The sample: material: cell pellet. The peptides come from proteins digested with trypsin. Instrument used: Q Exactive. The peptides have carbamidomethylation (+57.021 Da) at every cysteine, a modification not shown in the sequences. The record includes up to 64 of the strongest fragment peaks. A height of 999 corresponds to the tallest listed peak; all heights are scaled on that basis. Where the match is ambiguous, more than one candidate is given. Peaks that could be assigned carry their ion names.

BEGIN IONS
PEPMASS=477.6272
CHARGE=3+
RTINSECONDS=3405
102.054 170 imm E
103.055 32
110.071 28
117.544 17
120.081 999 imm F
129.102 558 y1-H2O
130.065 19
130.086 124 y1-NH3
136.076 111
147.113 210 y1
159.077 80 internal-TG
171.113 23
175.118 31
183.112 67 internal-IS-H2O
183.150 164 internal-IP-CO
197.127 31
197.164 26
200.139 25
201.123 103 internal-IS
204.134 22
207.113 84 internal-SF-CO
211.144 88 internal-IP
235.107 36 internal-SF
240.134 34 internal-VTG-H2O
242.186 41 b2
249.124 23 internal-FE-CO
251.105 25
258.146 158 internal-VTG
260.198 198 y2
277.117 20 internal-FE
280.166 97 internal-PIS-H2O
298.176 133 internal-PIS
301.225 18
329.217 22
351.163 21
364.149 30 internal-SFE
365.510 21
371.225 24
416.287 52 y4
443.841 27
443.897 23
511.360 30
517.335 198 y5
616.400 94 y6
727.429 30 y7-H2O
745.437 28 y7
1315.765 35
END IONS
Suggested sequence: KIPISFEVTGVLK
Match confidence: high, 99%
Close rivals: none
PTMs: none; Calculated mass: 1429.8545 Da; Precursor error: +3.7 ppm; Bonds covered: 7 of 12; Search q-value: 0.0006; Source protein: Efflux ABC transporter, permease protein (FUT82_12185, A0A0B7GX42); Protein positions: 180-192; Neutral mass: 1429.860 Da; Order not fixed by the main ion series: K1-I2, P3-F6, G10-V11